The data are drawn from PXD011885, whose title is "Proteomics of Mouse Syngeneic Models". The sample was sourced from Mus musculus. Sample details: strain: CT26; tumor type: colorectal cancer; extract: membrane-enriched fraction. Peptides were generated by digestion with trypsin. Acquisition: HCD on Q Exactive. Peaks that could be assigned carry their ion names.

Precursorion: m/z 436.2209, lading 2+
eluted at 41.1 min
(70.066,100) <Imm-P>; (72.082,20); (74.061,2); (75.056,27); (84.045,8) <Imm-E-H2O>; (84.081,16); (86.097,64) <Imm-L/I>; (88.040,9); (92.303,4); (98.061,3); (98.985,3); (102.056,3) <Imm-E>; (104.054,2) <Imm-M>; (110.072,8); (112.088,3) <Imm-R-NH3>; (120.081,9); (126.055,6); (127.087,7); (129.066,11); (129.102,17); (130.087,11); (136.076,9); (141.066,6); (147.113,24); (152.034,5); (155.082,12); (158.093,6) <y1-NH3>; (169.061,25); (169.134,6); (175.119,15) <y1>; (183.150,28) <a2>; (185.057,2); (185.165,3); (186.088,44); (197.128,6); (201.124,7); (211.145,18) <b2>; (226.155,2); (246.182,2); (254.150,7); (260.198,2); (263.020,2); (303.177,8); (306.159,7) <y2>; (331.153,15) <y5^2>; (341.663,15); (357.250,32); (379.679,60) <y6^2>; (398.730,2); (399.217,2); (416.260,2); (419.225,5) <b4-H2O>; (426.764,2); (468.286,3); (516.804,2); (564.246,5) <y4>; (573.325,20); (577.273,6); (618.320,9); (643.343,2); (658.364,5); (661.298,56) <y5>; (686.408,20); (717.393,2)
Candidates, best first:
  IPPEEMR 0.50
  LPPEEMR 0.50